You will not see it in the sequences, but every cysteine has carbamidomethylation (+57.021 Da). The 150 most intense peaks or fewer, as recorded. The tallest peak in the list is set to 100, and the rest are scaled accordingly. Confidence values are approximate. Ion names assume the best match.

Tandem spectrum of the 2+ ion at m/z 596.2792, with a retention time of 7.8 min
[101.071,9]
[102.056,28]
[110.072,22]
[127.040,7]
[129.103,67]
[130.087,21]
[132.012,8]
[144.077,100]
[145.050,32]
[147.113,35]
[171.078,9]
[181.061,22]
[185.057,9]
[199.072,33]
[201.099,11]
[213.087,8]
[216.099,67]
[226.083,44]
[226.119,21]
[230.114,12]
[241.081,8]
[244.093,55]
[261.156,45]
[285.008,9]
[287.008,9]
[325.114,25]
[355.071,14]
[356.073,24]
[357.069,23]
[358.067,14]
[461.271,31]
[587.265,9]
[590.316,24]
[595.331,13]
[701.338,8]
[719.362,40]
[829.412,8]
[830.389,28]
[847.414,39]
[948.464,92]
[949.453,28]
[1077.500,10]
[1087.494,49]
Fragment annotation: 101.071 [imm Q], 102.056 [imm E], 129.103 [y1-H2O+], 130.087 [y1-NH3+], 147.113 [y1+], 216.099 [a2+], 226.083 [b2-H2O+], 230.114 [internal TQ], 244.093 [b2+], 261.156 [y2+], 461.271 [y4+], 590.316 [y5+], 719.362 [y6+], 829.412 [y7-H2O+], 830.389 [y7-NH3+], 847.414 [y7+], 948.464 [y8+], 1077.500 [y9+]
Potential peptides:
1. NETQEESLNK: firm, 99%
Calculated mass: 1190.5415 Da
Intensity explained: 56%
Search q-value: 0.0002
Residues whose order the peaks leave open: S7-L8

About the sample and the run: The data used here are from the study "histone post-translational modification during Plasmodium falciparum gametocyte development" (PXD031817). The sample material stems from Plasmodium falciparum 3D7. Proteins were subjected to digestion with trypsin. Spectra were acquired on Q Exactive Plus.